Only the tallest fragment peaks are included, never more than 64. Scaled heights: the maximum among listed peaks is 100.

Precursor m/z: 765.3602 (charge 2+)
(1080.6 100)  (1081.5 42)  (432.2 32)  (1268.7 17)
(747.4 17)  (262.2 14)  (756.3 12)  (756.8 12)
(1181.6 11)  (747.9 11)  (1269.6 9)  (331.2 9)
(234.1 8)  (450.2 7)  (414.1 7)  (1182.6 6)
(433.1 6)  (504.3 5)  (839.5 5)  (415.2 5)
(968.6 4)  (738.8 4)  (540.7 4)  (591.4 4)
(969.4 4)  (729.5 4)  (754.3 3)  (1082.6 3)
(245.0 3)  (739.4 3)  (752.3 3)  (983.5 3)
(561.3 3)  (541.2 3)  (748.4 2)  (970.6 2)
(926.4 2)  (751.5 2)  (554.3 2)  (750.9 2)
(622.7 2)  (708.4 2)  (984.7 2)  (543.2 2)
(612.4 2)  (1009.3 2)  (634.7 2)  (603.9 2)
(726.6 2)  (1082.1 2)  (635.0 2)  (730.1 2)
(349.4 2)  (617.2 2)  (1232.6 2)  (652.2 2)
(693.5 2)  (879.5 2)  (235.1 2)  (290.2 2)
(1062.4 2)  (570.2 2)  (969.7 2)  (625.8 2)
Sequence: NFSTPGSSTFTLDR
Reliability: 0.99
Elemental formula: C66H100N18O24 | Calculated mass: 1528.7158 Da | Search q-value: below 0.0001 | Protein match: Major facilitator superfamily (MFS) profile domain-containing protein (AB1Y20_023661, A0AB34JEH1) | Position in protein: 4-17 | Species: Prymnesium parvum
Fragment annotation: 234.1 a2+, 245.0 b2-NH3+, 262.2 b2+, 290.2 y2+, 331.2 b3-H2O+, 432.2 b4-H2O+, 450.2 b4+, 504.3 y4+, 591.4 y11++, 708.4 y13++, 752.3 y6+, 756.3 p-H2O++, 839.5 y7+, 879.5 b9+, 926.4 y8+, 983.5 y9+, 984.7 y9+ 13C, 1080.6 y10+, 1081.5 y10+ 13C, 1181.6 y11+, 1182.6 y11+ 13C, 1268.7 y12+, 1269.6 y12+ 13C

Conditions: The biological material was derived from Prymnesium parvum. Experimental condition: strain: 12B1; material: lyophilized cell pellet; extract: tryptic peptides (urea/SDS lysate). Enzyme: trypsin. The mass spectrometer used was Orbitrap Fusion, with CID as the fragmentation method. Low-resolution MS/MS; allow 0.5 m/z on fragment masses.